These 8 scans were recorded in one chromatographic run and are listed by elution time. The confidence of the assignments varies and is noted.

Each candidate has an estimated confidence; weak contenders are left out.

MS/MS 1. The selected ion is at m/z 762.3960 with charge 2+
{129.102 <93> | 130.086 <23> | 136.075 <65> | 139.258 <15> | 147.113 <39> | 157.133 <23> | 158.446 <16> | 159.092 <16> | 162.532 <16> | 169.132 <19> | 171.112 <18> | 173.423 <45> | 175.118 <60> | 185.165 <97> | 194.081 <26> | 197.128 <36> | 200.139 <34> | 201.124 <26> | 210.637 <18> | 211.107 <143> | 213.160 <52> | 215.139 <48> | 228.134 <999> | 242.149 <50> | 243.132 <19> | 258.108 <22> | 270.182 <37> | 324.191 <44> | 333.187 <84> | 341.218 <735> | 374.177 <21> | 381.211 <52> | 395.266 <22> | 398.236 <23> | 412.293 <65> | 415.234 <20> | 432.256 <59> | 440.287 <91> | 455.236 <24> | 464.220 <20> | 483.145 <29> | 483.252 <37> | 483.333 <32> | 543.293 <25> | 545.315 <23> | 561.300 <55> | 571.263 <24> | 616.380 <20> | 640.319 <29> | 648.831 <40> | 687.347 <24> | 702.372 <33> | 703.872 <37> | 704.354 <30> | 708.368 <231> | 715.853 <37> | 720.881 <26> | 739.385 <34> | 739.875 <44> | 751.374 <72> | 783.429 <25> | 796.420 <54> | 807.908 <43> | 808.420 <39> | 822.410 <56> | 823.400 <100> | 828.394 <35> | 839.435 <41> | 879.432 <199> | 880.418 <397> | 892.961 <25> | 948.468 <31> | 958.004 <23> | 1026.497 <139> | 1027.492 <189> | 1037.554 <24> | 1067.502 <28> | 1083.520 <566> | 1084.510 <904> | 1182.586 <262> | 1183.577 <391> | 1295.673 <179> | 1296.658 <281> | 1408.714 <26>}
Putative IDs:
1. VQLVGFGN(deam)FEVSAR - good, 90%
Modifications: deamidation on N8
Calculated monoisotopic mass: 1522.7780 Da
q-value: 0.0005
Measured neutral mass: 1522.777 Da
Ions assigned: 175.118 y1, 185.165 internal-LV-CO, 200.139 a2, 211.107 b2-NH3, 213.160 internal-LV, 228.134 b2, 242.149 internal-QL, 270.182 internal-LVG, 324.191 b3-NH3, 333.187 y3, 341.218 b3, 412.293 a4, 415.234 y4-NH3, 432.256 y4, 440.287 b4, 543.293 y5-H2O, 561.300 y5, 640.319 y12-NH3(2+), 648.831 y12(2+), 704.354 y13-NH3(2+), 708.368 y6, 823.400 y7, 880.418 y8, 1027.492 y9, 1084.510 y10, 1183.577 y11, 1296.658 y12

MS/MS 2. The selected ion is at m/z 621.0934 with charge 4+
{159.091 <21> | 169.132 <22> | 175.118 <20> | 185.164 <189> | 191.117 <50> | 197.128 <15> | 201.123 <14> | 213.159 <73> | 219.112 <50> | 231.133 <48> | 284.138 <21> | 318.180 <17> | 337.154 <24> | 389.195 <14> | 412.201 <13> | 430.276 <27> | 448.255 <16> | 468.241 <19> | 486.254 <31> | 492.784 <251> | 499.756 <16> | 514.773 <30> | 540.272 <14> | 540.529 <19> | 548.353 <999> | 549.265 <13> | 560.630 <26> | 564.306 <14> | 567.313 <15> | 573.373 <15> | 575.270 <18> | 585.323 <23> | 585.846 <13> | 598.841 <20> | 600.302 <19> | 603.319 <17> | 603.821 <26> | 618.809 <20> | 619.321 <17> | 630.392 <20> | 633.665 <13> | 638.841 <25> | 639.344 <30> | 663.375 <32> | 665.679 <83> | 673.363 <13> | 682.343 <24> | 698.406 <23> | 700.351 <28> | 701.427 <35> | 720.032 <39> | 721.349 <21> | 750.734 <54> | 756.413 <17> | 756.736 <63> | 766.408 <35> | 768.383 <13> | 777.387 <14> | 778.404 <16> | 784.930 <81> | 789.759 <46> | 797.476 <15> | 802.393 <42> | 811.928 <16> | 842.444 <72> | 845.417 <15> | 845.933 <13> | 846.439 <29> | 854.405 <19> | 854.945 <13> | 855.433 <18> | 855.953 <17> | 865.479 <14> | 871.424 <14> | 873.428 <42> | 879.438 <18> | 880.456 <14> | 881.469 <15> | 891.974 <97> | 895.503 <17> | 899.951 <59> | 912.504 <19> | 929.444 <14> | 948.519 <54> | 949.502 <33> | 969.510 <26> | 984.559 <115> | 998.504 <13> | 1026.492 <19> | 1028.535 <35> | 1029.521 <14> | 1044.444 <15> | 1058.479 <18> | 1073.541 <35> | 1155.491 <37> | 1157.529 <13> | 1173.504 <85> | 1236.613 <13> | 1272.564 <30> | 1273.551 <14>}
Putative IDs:
1. LVEDKIVDGWDDPRLVSIAALR isolated at M+1 - firm, 99%
Modifications: none
Calculated monoisotopic mass: 2479.3435 Da
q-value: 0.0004
Measured neutral mass: 2480.344 Da (M+1 peak)
Ions assigned: 159.091 imm. W, 175.118 y1, 185.164 a2, 201.123 internal-SI, 213.159 b2, 430.276 y4, 486.254 internal-EDKI, 548.353 y10(2+), 567.313 b5-H2O, 585.323 b5, 630.392 y6, 663.375 y12(2+), 698.406 b6, 756.413 y13(2+), 756.736 y20(3+), 784.930 y14(2+), 789.759 y21(3+), 797.476 b7, 842.444 y15(2+), 891.974 y16(2+), 912.504 b8, 948.519 y17(2+)

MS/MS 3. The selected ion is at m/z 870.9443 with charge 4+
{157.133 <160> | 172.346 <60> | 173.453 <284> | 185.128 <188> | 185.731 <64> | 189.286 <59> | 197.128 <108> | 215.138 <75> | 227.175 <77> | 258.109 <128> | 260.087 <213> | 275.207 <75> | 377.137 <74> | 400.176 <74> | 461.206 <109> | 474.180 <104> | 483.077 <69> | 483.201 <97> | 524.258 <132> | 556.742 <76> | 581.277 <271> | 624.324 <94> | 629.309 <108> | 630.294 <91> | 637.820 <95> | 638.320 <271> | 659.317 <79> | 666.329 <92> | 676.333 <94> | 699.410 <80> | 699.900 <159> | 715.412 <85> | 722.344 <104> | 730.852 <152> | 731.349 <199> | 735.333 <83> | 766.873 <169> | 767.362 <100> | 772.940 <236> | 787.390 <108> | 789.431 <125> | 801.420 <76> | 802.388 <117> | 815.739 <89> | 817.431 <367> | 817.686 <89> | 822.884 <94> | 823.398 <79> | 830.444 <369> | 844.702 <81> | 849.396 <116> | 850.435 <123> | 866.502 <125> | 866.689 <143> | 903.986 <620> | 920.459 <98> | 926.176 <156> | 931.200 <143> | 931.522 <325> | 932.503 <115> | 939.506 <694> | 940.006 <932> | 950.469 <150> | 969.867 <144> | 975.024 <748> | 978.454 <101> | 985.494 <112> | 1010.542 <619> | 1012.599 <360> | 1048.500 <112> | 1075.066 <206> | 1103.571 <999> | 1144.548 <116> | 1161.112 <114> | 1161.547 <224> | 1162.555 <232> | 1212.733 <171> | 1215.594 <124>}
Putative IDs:
1. ALEM(ox)KSLEENLGEAAAFDFGQSLPVKEEVLAK isolated at M+1 - firm, 99%
Modifications: oxidation on M4
Calculated monoisotopic mass: 3478.7542 Da
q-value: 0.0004
Measured neutral mass: 3479.748 Da (M+1 peak)
Ions assigned: 157.133 a2, 185.128 b2, 197.128 internal-PV, 258.109 internal-GEA, 461.206 b4, 524.258 b9(2+), 581.277 b10(2+), 629.309 b11-NH3(2+), 637.820 b11(2+), 638.320 b11(2+) iso1, 666.329 b12(2+), 676.333 b6, 699.410 y13(2+), 722.344 b13-NH3(2+), 730.852 b13(2+), 731.349 b13(2+) iso1, 772.940 y14(2+), 830.444 y15(2+), 903.986 y16(2+), 939.506 y17(2+), 940.006 y17(2+) iso1, 975.024 y18(2+), 1010.542 y19(2+), 1012.599 y9, 1075.066 y20(2+), 1103.571 y21(2+), 1161.547 b10, 1162.555 b10 iso1, 1212.733 y11

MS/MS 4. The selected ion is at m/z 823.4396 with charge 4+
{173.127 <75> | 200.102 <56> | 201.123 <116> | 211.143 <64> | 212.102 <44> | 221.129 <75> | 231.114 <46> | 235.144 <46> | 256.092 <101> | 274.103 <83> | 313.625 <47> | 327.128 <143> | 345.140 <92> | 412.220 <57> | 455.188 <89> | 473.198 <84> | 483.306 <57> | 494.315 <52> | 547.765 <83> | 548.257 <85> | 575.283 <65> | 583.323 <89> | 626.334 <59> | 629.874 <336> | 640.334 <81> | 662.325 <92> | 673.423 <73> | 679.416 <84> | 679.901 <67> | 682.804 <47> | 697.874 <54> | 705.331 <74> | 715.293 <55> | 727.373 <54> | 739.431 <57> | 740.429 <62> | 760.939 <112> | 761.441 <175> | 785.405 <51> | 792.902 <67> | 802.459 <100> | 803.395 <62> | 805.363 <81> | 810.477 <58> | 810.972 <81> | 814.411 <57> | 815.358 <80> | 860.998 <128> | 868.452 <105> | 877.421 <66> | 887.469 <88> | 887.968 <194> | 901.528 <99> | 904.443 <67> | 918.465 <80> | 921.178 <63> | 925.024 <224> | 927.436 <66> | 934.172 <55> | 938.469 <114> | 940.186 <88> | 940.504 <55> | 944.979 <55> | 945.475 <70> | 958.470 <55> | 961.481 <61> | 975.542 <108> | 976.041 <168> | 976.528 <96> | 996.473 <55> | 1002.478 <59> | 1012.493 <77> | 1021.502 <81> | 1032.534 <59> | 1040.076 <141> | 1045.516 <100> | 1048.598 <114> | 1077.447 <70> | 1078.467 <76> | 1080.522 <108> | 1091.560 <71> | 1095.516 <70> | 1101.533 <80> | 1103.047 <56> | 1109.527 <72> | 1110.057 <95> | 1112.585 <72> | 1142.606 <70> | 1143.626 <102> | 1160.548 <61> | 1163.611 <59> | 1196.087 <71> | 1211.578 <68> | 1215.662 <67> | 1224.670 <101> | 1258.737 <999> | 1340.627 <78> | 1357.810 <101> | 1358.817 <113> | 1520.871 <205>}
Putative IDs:
1. GDTAQGANKPATVETGATVYVPLFVEIGDKIK isolated at M+1 - firm, 99%
Modifications: none
Calculated monoisotopic mass: 3288.7242 Da
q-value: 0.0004
Measured neutral mass: 3289.729 Da (M+1 peak)
Ions assigned: 173.127 internal-TV-CO, 200.102 internal-AQ, 201.123 internal-TV, 211.143 internal-PL, 256.092 b3-H2O, 274.103 b3, 327.128 b4-H2O, 345.140 b4, 455.188 b5-H2O, 473.198 b5, 547.765 b12-H2O(2+), 548.257 b12-NH3(2+), 629.874 y11(2+), 673.423 y6, 679.416 y12(2+), 715.293 b8, 760.939 y13(2+), 761.441 y13(2+) iso1, 802.459 y7, 810.477 y14(2+), 810.972 y14(2+) iso1, 860.998 y15(2+), 901.528 y8, 925.024 y17(2+), 975.542 y18(2+), 976.041 y18(2+) iso1, 1040.076 y19(2+), 1048.598 y9, 1095.516 b12-NH3, 1215.662 y23-NH3(2+), 1258.737 y11, 1340.627 b14, 1357.810 y12, 1358.817 y12 iso1, 1520.871 y13

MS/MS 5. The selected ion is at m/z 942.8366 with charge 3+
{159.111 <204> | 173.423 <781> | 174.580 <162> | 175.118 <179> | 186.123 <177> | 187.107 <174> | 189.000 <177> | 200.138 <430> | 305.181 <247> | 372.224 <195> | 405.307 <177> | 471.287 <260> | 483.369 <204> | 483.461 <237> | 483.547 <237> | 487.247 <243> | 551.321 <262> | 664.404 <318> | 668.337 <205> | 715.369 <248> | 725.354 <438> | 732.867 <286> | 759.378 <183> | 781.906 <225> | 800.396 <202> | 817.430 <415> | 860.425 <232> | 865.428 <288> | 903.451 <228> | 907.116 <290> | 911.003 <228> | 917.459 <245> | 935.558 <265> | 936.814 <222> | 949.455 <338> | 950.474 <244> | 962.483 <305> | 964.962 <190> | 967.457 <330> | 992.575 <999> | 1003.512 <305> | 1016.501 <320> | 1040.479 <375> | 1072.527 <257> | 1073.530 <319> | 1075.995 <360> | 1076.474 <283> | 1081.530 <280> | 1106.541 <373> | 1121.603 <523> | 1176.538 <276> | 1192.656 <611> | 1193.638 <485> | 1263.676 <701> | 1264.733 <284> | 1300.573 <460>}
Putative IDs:
1. SVGKVDEAYKAVSDIAAEGGTILFVGTK isolated at M+1 - firm, 99%
Modifications: none
Calculated monoisotopic mass: 2824.4858 Da
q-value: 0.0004
Measured neutral mass: 2825.488 Da (M+1 peak)
Ions assigned: 159.111 a2, 186.123 internal-GK, 187.107 b2, 200.138 internal-KA, 305.181 y3, 372.224 b4, 471.287 b5, 551.321 y5, 664.404 y6, 715.369 b7, 725.354 b14(2+), 781.906 b15(2+), 817.430 b16(2+), 917.459 b18(2+), 935.558 y9, 936.814 prec-NH3(3+), 949.455 b9, 992.575 y10, 1016.501 b21-NH3(2+), 1072.527 b22-H2O(2+), 1121.603 y11, 1192.656 y12, 1263.676 y13

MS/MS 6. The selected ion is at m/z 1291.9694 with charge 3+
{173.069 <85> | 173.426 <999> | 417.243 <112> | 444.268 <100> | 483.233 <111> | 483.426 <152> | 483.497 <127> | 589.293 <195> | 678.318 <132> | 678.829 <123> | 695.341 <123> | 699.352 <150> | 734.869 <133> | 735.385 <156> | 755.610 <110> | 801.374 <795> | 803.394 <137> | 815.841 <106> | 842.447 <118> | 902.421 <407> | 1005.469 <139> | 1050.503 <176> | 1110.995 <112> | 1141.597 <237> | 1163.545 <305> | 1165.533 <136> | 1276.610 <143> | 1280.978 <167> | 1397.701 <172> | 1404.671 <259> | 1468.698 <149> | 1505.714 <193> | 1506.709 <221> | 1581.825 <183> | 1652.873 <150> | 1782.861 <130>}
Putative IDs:
1. IGDGEITRDAIQQALAESQNTGVTGALNFTPDGDIER isolated at M+1 - good, 90%
Modifications: none
Calculated monoisotopic mass: 3871.8824 Da
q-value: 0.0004
Measured neutral mass: 3872.886 Da (M+1 peak)
Ions assigned: 417.243 y3, 589.293 y5, 699.352 b13(2+), 734.869 b14(2+), 801.374 y7, 842.447 b8, 902.421 y8, 1141.597 b11, 1163.545 y10, 1276.610 y11, 1397.701 b13, 1404.671 y13, 1505.714 y14, 1506.709 y14 iso1, 1581.825 b15, 1652.873 b16

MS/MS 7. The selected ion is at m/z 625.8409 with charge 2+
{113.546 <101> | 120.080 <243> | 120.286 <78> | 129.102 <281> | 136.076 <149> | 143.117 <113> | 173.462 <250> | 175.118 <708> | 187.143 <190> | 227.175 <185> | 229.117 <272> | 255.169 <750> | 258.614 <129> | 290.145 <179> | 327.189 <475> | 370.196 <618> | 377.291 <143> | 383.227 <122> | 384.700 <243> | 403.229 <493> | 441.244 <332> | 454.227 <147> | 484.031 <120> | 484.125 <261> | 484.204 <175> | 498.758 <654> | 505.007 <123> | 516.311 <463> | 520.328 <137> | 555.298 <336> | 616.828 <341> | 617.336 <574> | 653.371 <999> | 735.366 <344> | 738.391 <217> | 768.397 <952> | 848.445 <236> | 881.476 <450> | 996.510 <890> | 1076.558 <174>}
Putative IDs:
1. (fo)-ILDLDHLLDR - good, 85%
Modifications: formylation on the N-terminus
Calculated monoisotopic mass: 1249.6667 Da
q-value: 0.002
Measured neutral mass: 1249.667 Da
Ions assigned: 175.118 y1, 227.175 a2, 229.117 internal-LD, 255.169 b2, 290.145 y2, 327.189 y5(2+), 370.196 b3, 384.700 y6(2+), 403.229 y3, 441.244 y7(2+), 498.758 y8(2+), 516.311 y4, 555.298 y9(2+), 616.828 prec-H2O(2+), 653.371 y5, 735.366 b6, 768.397 y6, 848.445 b7, 881.476 y7, 996.510 y8, 1076.558 b9

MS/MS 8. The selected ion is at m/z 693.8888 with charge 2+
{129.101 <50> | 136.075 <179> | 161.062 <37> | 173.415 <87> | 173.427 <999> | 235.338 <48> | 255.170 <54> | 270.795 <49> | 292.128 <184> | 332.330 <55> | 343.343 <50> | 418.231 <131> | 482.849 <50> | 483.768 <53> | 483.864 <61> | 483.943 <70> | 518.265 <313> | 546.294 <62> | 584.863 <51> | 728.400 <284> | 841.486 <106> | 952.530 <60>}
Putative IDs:
1. [+27.9949]-LIYQLPIPLC[+58.0055]K - tentative, 40%
Measured neutral mass: 1385.763 Da
Ions assigned: 129.101 y1-H2O, 136.075 imm. Y, 255.170 b2, 418.231 b3, 518.265 y4, 546.294 b4, 728.400 y6, 841.486 y7

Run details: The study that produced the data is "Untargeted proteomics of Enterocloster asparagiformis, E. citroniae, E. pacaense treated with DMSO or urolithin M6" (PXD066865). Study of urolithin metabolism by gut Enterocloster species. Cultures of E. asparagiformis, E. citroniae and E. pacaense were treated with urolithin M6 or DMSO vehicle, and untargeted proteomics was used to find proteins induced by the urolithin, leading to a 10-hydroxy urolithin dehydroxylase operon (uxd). Anaerobic cultures treated 4 h with 50 µM urolithin M6 or DMSO; cells pelleted, PBS-washed, sonicated in Tris/NaCl lysis buffer with protease inhibitors; soluble proteins analysed by untargeted LC-MS/MS on an Orbitrap Fusion. The sample: material: cell lysate; treatment: vehicle (DMSO); time: 4 h. For digestion, trypsin was used. Which instrument? Orbitrap Fusion.